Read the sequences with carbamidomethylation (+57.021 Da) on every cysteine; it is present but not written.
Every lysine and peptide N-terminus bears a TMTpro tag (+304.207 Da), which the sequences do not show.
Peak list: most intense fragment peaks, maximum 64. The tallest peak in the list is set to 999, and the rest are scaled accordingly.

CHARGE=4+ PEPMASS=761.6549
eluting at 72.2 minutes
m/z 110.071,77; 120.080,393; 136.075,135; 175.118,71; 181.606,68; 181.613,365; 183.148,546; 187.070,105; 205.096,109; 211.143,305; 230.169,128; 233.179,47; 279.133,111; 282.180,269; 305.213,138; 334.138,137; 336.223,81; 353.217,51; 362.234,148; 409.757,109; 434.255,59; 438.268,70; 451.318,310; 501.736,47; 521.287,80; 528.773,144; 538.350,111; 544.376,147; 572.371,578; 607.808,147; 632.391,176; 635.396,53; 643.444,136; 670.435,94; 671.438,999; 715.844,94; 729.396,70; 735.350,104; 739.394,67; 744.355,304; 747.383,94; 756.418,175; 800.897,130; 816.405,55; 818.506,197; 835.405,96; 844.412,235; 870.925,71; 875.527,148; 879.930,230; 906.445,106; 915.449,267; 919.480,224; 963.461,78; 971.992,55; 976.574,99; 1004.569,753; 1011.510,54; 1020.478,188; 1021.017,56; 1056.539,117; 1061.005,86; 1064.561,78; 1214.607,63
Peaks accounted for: 451.318 -> y1, 538.350 -> y2, 756.418 -> y3, 919.480 -> y4, 1056.539 -> y5, 528.773 -> y5++, 1214.607 -> y7, 607.808 -> y7++, 715.844 -> y9++, 744.355 -> y10++, 800.897 -> y11++, 844.412 -> y12++, 879.930 -> y13++, 915.449 -> y14++, 971.992 -> y15++, 362.234 -> b1, 572.371 -> b3, 671.438 -> b4, 818.506 -> b5, 875.527 -> b6, 1004.569 -> b7, 739.394 -> y3-NH3, 735.350 -> y10-H2O++, 835.405 -> y12-H2O++, 870.925 -> y13-H2O++, 906.445 -> y14-H2O++, 1011.510 -> y16-H2O++, 544.376 -> a3, 643.444 -> a4, 976.574 -> a7, 183.148 -> int(PL-CO), 187.070 -> int(GE), 205.096 -> int(FG), 211.143 -> int(PL), 282.180 -> int(PIA), 334.138 -> int(FGE), 353.217 -> int(PIAA), 110.071 -> immonium H, 120.080 -> immonium F, 136.075 -> immonium Y, 305.213 -> whole tag
Possible sequences:
- GPLVFGEPIAASLGTDGTHYW(diox)SK: 90%
Modified residues: dioxidation on W21
Molecular formula: C127[13C]14H213N29[15N]4O41
Theoretical neutral mass: 3042.5948 Da
Bond coverage: 19 of 22
Protein: Dihydropyrimidinase-related protein 1 (CRMP1, Q14194)
Organism: Homo sapiens
Precursor neutral mass: 3042.590 Da

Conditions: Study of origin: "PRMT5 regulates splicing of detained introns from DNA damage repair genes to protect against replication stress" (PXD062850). In terms of species, the sample is from Homo sapiens. For digestion, trypsin was used. The instrument in this experiment was Orbitrap Eclipse; ions were fragmented by HCD.